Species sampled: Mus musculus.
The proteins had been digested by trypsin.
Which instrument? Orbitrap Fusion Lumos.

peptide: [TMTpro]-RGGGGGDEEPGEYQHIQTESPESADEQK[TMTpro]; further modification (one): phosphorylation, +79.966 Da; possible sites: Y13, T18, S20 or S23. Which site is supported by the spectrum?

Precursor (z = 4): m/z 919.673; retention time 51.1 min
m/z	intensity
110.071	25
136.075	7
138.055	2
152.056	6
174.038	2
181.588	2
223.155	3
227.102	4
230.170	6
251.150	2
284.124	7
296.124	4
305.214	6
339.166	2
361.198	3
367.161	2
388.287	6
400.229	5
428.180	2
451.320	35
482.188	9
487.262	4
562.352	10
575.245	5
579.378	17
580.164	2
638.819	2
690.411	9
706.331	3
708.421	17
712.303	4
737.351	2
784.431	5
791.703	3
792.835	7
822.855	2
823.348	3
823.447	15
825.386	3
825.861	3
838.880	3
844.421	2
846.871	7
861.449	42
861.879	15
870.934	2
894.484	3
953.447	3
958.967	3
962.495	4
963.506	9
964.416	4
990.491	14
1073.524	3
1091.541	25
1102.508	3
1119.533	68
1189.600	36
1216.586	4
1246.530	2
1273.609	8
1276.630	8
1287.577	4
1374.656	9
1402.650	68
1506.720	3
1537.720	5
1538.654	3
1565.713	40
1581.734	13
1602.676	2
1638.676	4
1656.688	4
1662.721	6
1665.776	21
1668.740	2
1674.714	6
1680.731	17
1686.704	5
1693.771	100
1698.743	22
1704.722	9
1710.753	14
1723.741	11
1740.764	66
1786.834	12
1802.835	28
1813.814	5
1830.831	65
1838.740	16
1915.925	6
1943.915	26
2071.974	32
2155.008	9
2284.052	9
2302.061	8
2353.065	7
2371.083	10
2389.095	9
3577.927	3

The modification sits at S23, so the peptide is [TMTpro]-RGGGGGDEEPGEYQHIQTESPES[Phospho]ADEQK[TMTpro]. Evidence: y(8) at 1287.577 and b(20) at 2389.095. Fits S23. Does not fit S20. S23 accounts for y(8) at 1287.577, b(19) at 2302.061 and b(20) at 2389.095, which T18 cannot do. Modification at S23 explains b(13) at 1565.713, b(14) at 1693.771 and b(15) at 1830.831; modification at Y13 does not.

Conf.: firm
Explained peaks: 110.071 = imm. H | 136.075 = imm. Y | 223.155 = int HI-CO | 227.102 = int EP | 251.150 = int HI | 284.124 = int EPG | 305.214 = tag ion | 451.320 = y(1) | 562.352 = y(2)-NH3 | 575.245 = int PGEYQ | 579.378 = y(2) | 580.164 = int PES[Phospho]AD | 638.819 = y(9)-H3PO4²⁺ | 690.411 = y(3)-H2O | 708.421 = y(3) | 712.303 = int PGEYQH | 823.447 = y(4) | 838.880 = b(14)-NH3²⁺ | 844.421 = b(7)-NH3 | 861.449 = b(7) | 894.484 = y(5) | 962.495 = a(8) | 963.506 = y(6)-H3PO4 | 990.491 = b(8) | 1091.541 = a(9) | 1102.508 = b(9)-NH3 | 1119.533 = b(9) | 1189.600 = y(8)-H3PO4 | 1216.586 = b(10) | 1273.609 = b(11) | 1276.630 = y(9)-H3PO4 | 1287.577 = y(8) | 1374.656 = a(12) | 1402.650 = b(12) | 1506.720 = y(11)-H3PO4 | 1537.720 = a(13) | 1565.713 = b(13) | 1665.776 = a(14) | 1693.771 = b(14) | 1802.835 = a(15) | 1813.814 = b(15)-NH3 | 1830.831 = b(15) | 1915.925 = a(16) | 1943.915 = b(16) | 2071.974 = b(17) | 2155.008 = b(18)-H2O | 2284.052 = b(19)-H2O | 2302.061 = b(19) | 2371.083 = b(20)-H2O | 2389.095 = b(20)